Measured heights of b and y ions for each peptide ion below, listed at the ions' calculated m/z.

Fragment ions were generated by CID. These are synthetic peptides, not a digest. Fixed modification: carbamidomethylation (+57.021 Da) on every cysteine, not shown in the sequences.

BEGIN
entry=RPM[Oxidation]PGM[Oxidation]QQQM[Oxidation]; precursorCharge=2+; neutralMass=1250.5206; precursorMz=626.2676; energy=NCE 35
mass | I | ion
--- | --- | ---
254.161 | 3882 | b(2)
294.112 | 1015 | y(2)
351.657 | 1146 | b(6)(2+)
401.197 | 10000 | b(3)
422.170 | 1942 | y(3)
479.715 | 803 | b(8)(2+)
543.745 | 9385 | b(9)(2+)
550.229 | 852 | y(4)
555.271 | 2297 | b(5)
702.306 | 1437 | b(6)
851.339 | 9165 | y(7)
958.423 | 4746 | b(8)
998.374 | 4141 | y(8)
1086.482 | 2649 | b(9)
END

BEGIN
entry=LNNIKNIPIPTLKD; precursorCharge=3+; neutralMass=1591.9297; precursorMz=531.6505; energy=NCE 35
mass | I | ion
--- | --- | ---
188.116 | 12 | y(3)(2+)
228.134 | 312 | b(2)
262.140 | 114 | y(2)
287.166 | 3691 | y(5)(2+)
292.182 | 17 | b(5)(2+)
342.177 | 258 | b(3)
349.203 | 147 | b(6)(2+)
375.224 | 336 | y(3)
392.234 | 5278 | y(7)(2+)
405.745 | 1595 | b(7)(2+)
454.272 | 4143 | b(8)(2+)
455.261 | 1161 | b(4)
476.271 | 602 | y(4)
505.798 | 499 | y(9)(2+)
510.814 | 8203 | b(9)(2+)
559.340 | 137 | b(10)(2+)
569.845 | 229 | y(10)(2+)
573.324 | 10000 | y(5)
583.356 | 214 | b(5)
609.864 | 133 | b(11)(2+)
626.387 | 435 | y(11)(2+)
666.406 | 782 | b(12)(2+)
683.409 | 1656 | y(12)(2+)
686.408 | 599 | y(6)
697.399 | 833 | b(6)
730.453 | 1337 | b(13)(2+)
740.430 | 393 | y(13)(2+)
783.461 | 4312 | y(7)
810.483 | 2115 | b(7)
896.545 | 33 | y(8)
907.536 | 130 | b(8)
1020.620 | 1279 | b(9)
END

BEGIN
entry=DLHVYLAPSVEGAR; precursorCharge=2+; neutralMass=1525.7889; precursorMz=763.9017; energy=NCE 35
mass | I | ion
--- | --- | ---
246.156 | 21 | y(2)
303.178 | 334 | y(3)
358.190 | 26 | y(7)(2+)
366.177 | 4282 | b(3)
432.220 | 506 | y(4)
450.251 | 24 | y(9)(2+)
455.245 | 20 | b(8)(2+)
465.246 | 4458 | b(4)
498.761 | 39 | b(9)(2+)
531.289 | 352 | y(5)
548.295 | 68 | b(10)(2+)
581.317 | 75 | y(11)(2+)
618.321 | 321 | y(6)
628.309 | 3621 | b(5)
641.327 | 96 | b(12)(2+)
649.846 | 5249 | y(12)(2+)
676.846 | 134 | b(13)(2+)
706.388 | 2871 | y(13)(2+)
715.373 | 9966 | y(7)
741.393 | 6387 | b(6)
786.410 | 7803 | y(8)
812.430 | 6885 | b(7)
899.495 | 5273 | y(9)
909.483 | 163 | b(8)
996.515 | 171 | b(9)
1062.558 | 10000 | y(10)
1095.583 | 206 | b(10)
1161.626 | 3218 | y(11)
1224.626 | 349 | b(11)
1281.647 | 47 | b(12)
1298.685 | 35 | y(12)
1352.684 | 350 | b(13)
1411.769 | 4 | y(13)
END

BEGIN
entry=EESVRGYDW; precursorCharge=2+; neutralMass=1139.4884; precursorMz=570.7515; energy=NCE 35
mass | I | ion
--- | --- | ---
205.097 | 5098 | y(1)
259.092 | 643 | b(2)
301.151 | 93 | b(5)(2+)
320.124 | 10000 | y(2)
346.124 | 82 | b(3)
398.193 | 132 | y(6)(2+)
411.193 | 159 | b(7)(2+)
441.709 | 2150 | y(7)(2+)
445.193 | 475 | b(4)
468.707 | 2729 | b(8)(2+)
483.187 | 710 | y(3)
506.230 | 723 | y(8)(2+)
540.209 | 3306 | y(4)
601.294 | 802 | b(5)
658.315 | 394 | b(6)
696.310 | 3582 | y(5)
795.378 | 712 | y(6)
821.379 | 1497 | b(7)
882.410 | 2507 | y(7)
936.406 | 2854 | b(8)
1011.453 | 246 | y(8)
END

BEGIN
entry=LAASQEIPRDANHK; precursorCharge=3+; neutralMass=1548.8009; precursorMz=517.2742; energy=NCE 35
mass | I | ion
--- | --- | ---
147.113 | 7 | y(1)
185.128 | 680 | b(2)
235.130 | 4 | y(4)(2+)
256.166 | 176 | b(3)
284.172 | 14 | y(2)
343.198 | 62 | b(4)
370.694 | 15 | y(6)(2+)
398.215 | 27 | y(3)
419.220 | 430 | y(7)(2+)
469.252 | 99 | y(4)
471.256 | 84 | b(5)
475.762 | 237 | y(8)(2+)
483.772 | 601 | b(9)(2+)
540.283 | 413 | y(9)(2+)
541.285 | 63 | b(10)(2+)
576.804 | 2 | b(11)(2+)
584.279 | 18 | y(5)
600.299 | 77 | b(6)
604.313 | 475 | y(10)(2+)
633.826 | 21 | b(12)(2+)
647.829 | 1691 | y(11)(2+)
683.347 | 10000 | y(12)(2+)
702.355 | 104 | b(13)(2+)
713.383 | 84 | b(7)
718.866 | 1985 | y(13)(2+)
740.380 | 7 | y(6)
810.436 | 2 | b(8)
837.433 | 26 | y(7)
950.517 | 6 | y(8)
1079.559 | 1 | y(9)
1081.564 | 2 | b(10)
1266.644 | 3 | b(12)
END

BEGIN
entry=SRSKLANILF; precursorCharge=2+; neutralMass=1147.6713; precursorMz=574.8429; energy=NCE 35
mass | I | ion
--- | --- | ---
166.086 | 241 | y(1)
244.140 | 622 | b(2)
279.170 | 1500 | y(2)
286.679 | 33 | b(5)(2+)
322.198 | 281 | b(6)(2+)
331.172 | 252 | b(3)
379.219 | 1132 | b(7)(2+)
392.254 | 205 | y(3)
435.761 | 6719 | b(8)(2+)
459.267 | 1407 | b(4)
492.303 | 10000 | b(9)(2+)
506.297 | 199 | y(4)
531.327 | 148 | y(9)(2+)
577.334 | 3 | y(5)
643.389 | 2432 | b(6)
690.419 | 119 | y(6)
757.432 | 2064 | b(7)
818.513 | 83 | y(7)
870.516 | 3772 | b(8)
905.545 | 321 | y(8)
983.600 | 760 | b(9)
1061.647 | 3 | y(9)
END

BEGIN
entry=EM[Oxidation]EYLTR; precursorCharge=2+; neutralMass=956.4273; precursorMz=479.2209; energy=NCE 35
mass | I | ion
--- | --- | ---
175.119 | 1176 | y(1)
276.167 | 10000 | y(2)
277.085 | 1804 | b(2)
341.182 | 186 | y(5)(2+)
389.251 | 9595 | y(3)
406.128 | 281 | b(3)
552.314 | 4011 | y(4)
569.191 | 226 | b(4)
681.357 | 3013 | y(5)
682.275 | 1050 | b(5)
783.323 | 176 | b(6)
828.392 | 187 | y(6)
END

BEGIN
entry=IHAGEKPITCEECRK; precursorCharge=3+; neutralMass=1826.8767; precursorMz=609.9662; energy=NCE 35
mass | I | ion
--- | --- | ---
190.108 | 48 | b(4)(2+)
232.126 | 4 | y(3)(2+)
251.150 | 1647 | b(2)
303.214 | 31 | y(2)
322.187 | 485 | b(3)
361.169 | 25 | y(5)(2+)
367.203 | 32 | b(7)(2+)
379.209 | 51 | b(4)
423.745 | 36 | b(8)(2+)
441.184 | 55 | y(6)(2+)
463.245 | 213 | y(3)
491.708 | 159 | y(7)(2+)
508.251 | 118 | b(5)
554.284 | 119 | b(10)(2+)
592.287 | 450 | y(4)
596.776 | 361 | y(9)(2+)
636.346 | 51 | b(6)
660.824 | 476 | y(10)(2+)
683.327 | 95 | b(12)(2+)
721.330 | 133 | y(5)
725.345 | 715 | y(11)(2+)
733.399 | 36 | b(7)
753.856 | 2356 | y(12)(2+)
763.342 | 87 | b(13)(2+)
789.374 | 10000 | y(13)(2+)
846.483 | 69 | b(8)
857.904 | 216 | y(14)(2+)
881.360 | 145 | y(6)
947.531 | 20 | b(9)
982.408 | 128 | y(7)
1095.492 | 28 | y(8)
1107.562 | 7 | b(10)
1192.545 | 265 | y(9)
1236.604 | 3 | b(11)
1320.640 | 2 | y(10)
1449.682 | 2 | y(11)
END

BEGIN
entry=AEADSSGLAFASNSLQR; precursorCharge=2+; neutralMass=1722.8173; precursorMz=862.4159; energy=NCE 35
mass | I | ion
--- | --- | ---
272.124 | 128 | b(3)
303.178 | 638 | y(2)
387.151 | 389 | b(4)
416.262 | 798 | y(3)
474.183 | 264 | b(5)
497.259 | 57 | y(9)(2+)
503.294 | 1837 | y(4)
561.215 | 359 | b(6)
582.312 | 278 | y(11)(2+)
617.337 | 2627 | y(5)
618.237 | 1049 | b(7)
625.828 | 110 | y(12)(2+)
669.344 | 300 | y(13)(2+)
704.369 | 7368 | y(6)
726.857 | 333 | y(14)(2+)
731.321 | 3262 | b(8)
762.376 | 1174 | y(15)(2+)
775.406 | 8359 | y(7)
802.358 | 3752 | b(9)
826.897 | 316 | y(16)(2+)
922.474 | 10000 | y(8)
949.426 | 2971 | b(10)
993.511 | 8320 | y(9)
1020.463 | 2744 | b(11)
1106.595 | 1069 | y(10)
1107.495 | 1656 | b(12)
1163.617 | 2482 | y(11)
1221.538 | 628 | b(13)
1250.649 | 1267 | y(12)
1308.570 | 346 | b(14)
1337.681 | 866 | y(13)
1421.654 | 374 | b(15)
1452.708 | 140 | y(14)
1523.745 | 120 | y(15)
1549.713 | 613 | b(16)
END

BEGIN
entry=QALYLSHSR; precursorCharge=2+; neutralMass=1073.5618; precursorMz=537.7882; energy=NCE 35
mass | I | ion
--- | --- | ---
175.119 | 654 | y(1)
200.103 | 1531 | b(2)
243.625 | 149 | y(4)(2+)
262.151 | 2123 | y(2)
300.167 | 226 | y(5)(2+)
313.187 | 4751 | b(3)
381.698 | 1425 | y(6)(2+)
399.210 | 3042 | y(3)
438.240 | 4280 | y(7)(2+)
450.732 | 80 | b(8)(2+)
473.759 | 1664 | y(8)(2+)
476.250 | 1826 | b(4)
486.242 | 10000 | y(4)
589.334 | 760 | b(5)
599.326 | 8823 | y(5)
676.366 | 303 | b(6)
762.389 | 9429 | y(6)
813.425 | 1281 | b(7)
875.473 | 6357 | y(7)
900.457 | 552 | b(8)
946.510 | 631 | y(8)
END

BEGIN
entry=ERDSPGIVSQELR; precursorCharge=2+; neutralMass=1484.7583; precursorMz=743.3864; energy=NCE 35
mass | I | ion
--- | --- | ---
286.151 | 651 | b(2)
288.203 | 3318 | y(2)
366.206 | 230 | y(6)(2+)
378.188 | 34 | b(7)(2+)
401.178 | 2448 | b(3)
417.246 | 182 | y(3)
451.259 | 27 | y(8)(2+)
471.238 | 217 | b(9)(2+)
488.210 | 695 | b(4)
499.785 | 307 | y(9)(2+)
535.267 | 50 | b(10)(2+)
543.301 | 60 | y(10)(2+)
545.304 | 295 | y(4)
599.789 | 188 | b(11)(2+)
632.336 | 1530 | y(5)
642.284 | 237 | b(6)
656.331 | 36 | b(12)(2+)
678.865 | 10000 | y(12)(2+)
731.405 | 1710 | y(6)
755.368 | 634 | b(7)
844.489 | 353 | y(7)
854.437 | 1140 | b(8)
901.510 | 553 | y(8)
941.469 | 343 | b(9)
998.563 | 3191 | y(9)
1069.527 | 888 | b(10)
1085.595 | 5298 | y(10)
1198.570 | 4185 | b(11)
1200.622 | 1727 | y(11)
1311.654 | 1147 | b(12)
END

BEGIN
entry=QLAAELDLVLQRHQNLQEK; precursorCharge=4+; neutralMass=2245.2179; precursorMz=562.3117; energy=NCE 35
mass | I | ion
--- | --- | ---
242.150 | 180 | b(2)
259.153 | 26 | y(4)(2+)
276.155 | 83 | y(2)
299.491 | 21 | y(7)(3+)
313.187 | 52 | b(3)
316.174 | 30 | y(5)(2+)
351.525 | 56 | y(8)(3+)
380.203 | 164 | y(6)(2+)
384.224 | 21 | b(4)
394.211 | 90 | y(9)(3+)
404.214 | 58 | y(3)
431.906 | 895 | y(10)(3+)
448.733 | 181 | y(7)(2+)
464.928 | 651 | y(11)(3+)
496.616 | 706 | b(13)(3+)
502.623 | 8154 | y(12)(3+)
513.267 | 147 | b(5)
517.298 | 146 | y(4)
526.783 | 400 | y(8)(2+)
539.302 | 75 | b(14)(3+)
540.965 | 1552 | y(13)(3+)
577.316 | 30 | b(15)(3+)
590.813 | 1149 | y(9)(2+)
615.011 | 54 | b(16)(3+)
626.351 | 5 | b(6)
631.341 | 214 | y(5)
647.355 | 3669 | y(10)(2+)
657.697 | 915 | b(17)(3+)
675.891 | 48 | b(12)(2+)
696.889 | 1799 | y(11)(2+)
700.711 | 638 | b(18)(3+)
706.727 | 463 | y(18)(3+)
741.378 | 171 | b(7)
744.420 | 10000 | b(13)(2+)
753.431 | 1232 | y(12)(2+)
759.400 | 166 | y(6)
808.449 | 47 | b(14)(2+)
810.944 | 1105 | y(13)(2+)
854.462 | 43 | b(8)
865.471 | 30 | b(15)(2+)
867.487 | 218 | y(14)(2+)
896.458 | 104 | y(7)
932.008 | 77 | y(15)(2+)
953.530 | 38 | b(9)
967.526 | 10 | y(16)(2+)
1003.045 | 2 | y(17)(2+)
1050.563 | 3 | b(18)(2+)
1059.587 | 1 | y(18)(2+)
1066.614 | 2 | b(10)
1194.673 | 3 | b(11)
1293.702 | 1 | y(10)
END

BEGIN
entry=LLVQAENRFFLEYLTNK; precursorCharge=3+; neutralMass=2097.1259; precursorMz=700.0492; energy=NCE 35
mass | I | ion
--- | --- | ---
227.175 | 682 | b(2)
261.156 | 185 | y(2)
326.244 | 371 | b(3)
362.203 | 524 | y(3)
384.200 | 65 | y(6)(2+)
440.742 | 148 | y(7)(2+)
454.302 | 382 | b(4)
462.767 | 477 | b(8)(2+)
475.287 | 506 | y(4)
514.277 | 132 | y(8)(2+)
525.340 | 301 | b(5)
536.301 | 826 | b(9)(2+)
587.811 | 79 | y(9)(2+)
609.835 | 1912 | b(10)(2+)
638.351 | 1141 | y(5)
654.382 | 291 | b(6)
665.861 | 442 | y(10)(2+)
666.377 | 1493 | b(11)(2+)
722.883 | 773 | y(11)(2+)
730.898 | 1215 | b(12)(2+)
767.393 | 1396 | y(6)
768.425 | 669 | b(7)
787.404 | 1794 | y(12)(2+)
812.430 | 1102 | b(13)(2+)
822.923 | 3276 | y(13)(2+)
868.972 | 775 | b(14)(2+)
880.477 | 1500 | y(7)
886.952 | 5244 | y(14)(2+)
919.496 | 889 | b(15)(2+)
924.526 | 143 | b(8)
936.486 | 10000 | y(15)(2+)
976.517 | 286 | b(16)(2+)
993.028 | 420 | y(16)(2+)
1027.546 | 753 | y(8)
1071.595 | 278 | b(9)
1174.614 | 216 | y(9)
1218.663 | 244 | b(10)
1330.715 | 18 | y(10)
1331.747 | 32 | b(11)
1460.790 | 17 | b(12)
1623.853 | 4 | b(13)
END